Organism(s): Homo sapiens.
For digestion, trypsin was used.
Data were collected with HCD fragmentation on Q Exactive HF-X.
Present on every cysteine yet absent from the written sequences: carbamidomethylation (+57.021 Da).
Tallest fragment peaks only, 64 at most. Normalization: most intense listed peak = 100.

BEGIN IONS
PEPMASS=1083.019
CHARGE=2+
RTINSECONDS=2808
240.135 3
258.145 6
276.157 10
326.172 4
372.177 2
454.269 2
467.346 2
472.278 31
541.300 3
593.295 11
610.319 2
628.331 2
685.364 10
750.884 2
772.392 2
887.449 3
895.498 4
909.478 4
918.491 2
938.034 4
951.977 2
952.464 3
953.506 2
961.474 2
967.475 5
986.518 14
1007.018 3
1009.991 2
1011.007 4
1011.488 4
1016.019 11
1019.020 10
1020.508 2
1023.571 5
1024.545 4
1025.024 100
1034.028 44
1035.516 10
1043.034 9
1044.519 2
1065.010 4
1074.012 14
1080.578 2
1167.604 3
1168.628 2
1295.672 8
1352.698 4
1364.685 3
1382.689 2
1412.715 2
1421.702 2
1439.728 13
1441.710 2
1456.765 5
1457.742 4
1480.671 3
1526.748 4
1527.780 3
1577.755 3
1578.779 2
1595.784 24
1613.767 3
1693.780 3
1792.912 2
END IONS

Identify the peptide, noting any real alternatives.
1) GSSPSIRPIQGSQGSSS(+79.97)PVEK	0.99

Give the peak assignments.
y2-H2O 258.145, y2 276.157, internal PVE 326.172, y4-H2O 454.269, y4 472.278, y5-H3PO4 541.300, y6-H3PO4 628.331, b7 685.364, y8-H3PO4 772.392, b9 895.498, y18-H3PO4++ 918.491, y18++ 967.475, b10 1023.571, p-H3PO4++ 1034.028, p-H2O++ 1074.012, b11 1080.578, b12 1167.604, b13 1295.672, b14 1352.698, y14-H3PO4 1382.689, b15-H2O 1421.702, b15 1439.728, y14 1480.671, b16 1526.748, b17-H3PO4 1595.784, b17 1693.780

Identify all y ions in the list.
y2, y4, y14 and y18.

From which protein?
Ubiquitin carboxyl-terminal hydrolase BAP1 (BAP1, Q92560), residues 581 to 601.